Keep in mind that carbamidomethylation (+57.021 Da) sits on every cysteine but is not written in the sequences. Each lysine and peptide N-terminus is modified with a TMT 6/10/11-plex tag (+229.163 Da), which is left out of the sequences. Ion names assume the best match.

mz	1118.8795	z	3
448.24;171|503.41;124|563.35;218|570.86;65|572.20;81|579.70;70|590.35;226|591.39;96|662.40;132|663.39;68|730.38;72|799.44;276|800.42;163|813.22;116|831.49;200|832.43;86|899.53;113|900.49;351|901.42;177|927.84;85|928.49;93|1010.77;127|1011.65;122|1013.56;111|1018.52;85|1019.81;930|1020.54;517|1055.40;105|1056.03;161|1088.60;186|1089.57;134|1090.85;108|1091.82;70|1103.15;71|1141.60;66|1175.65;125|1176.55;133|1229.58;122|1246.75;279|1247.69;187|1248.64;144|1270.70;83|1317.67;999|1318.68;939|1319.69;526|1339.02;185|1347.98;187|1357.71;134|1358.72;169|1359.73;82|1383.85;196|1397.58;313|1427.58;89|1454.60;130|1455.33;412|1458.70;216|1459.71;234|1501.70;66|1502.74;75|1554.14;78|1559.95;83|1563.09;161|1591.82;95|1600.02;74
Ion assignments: 448.24 [y4+], 503.41 [b2+], 563.35 [y5+], 590.35 [b3+], 591.39 [b3+ isotope], 662.40 [y6+], 663.39 [y6+ isotope], 799.44 [y7+], 800.42 [y7+ isotope], 831.49 [b6+], 832.43 [b6+ isotope], 900.49 [y8+], 901.42 [y8+ isotope], 927.84 [y17++], 1013.56 [y9+], 1019.81 [y19++], 1055.40 [y20++], 1088.60 [b8+], 1089.57 [b8+ isotope], 1090.85 [y21++], 1141.60 [y10+], 1175.65 [b9+], 1246.75 [b10+], 1247.69 [b10+ isotope], 1270.70 [y11+], 1317.67 [b11+], 1318.68 [b11+ isotope], 1357.71 [y12+], 1454.60 [b26++], 1458.70 [y13+], 1459.71 [y13+ isotope], 1501.70 [b13+], 1502.74 [b13+ isotope]
What it could be:
1) CLSPGSWASAAPSGPQLTSEQLTHVDSEGR (very high)
Molecular formula: C139[13C]4H225N40[15N]O50S | Calculated monoisotopic mass: 3353.6149 Da | Mass error: +0.5 ppm | Intensity explained: 61% | Protein: Molybdenum cofactor biosynthesis protein 1 (MOCS1, Q9NZB8) | Position in protein: 461-490 | Measured neutral mass: 3353.617 Da | Residues whose order the peaks leave open: C1-L2, P4-S6, W7-A8, P12-S13, G14-L17, S27-R30

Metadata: The biological source of the sample is Homo sapiens. Experimental condition: run type: fraction series; strain: Jurkat; material: cells; health: T-cell acute lymphoblastic leukemia cell line; time: 4 hours; tmt channels: vehicle (DMSO) x3, ALV1 1 µM, ALV2 1 µM; fraction: 22. Proteolysis was carried out with trypsin. Mass spectrometer Orbitrap Fusion Lumos, fragmentation CID. The fragment scans are low resolution (about ±0.5 m/z).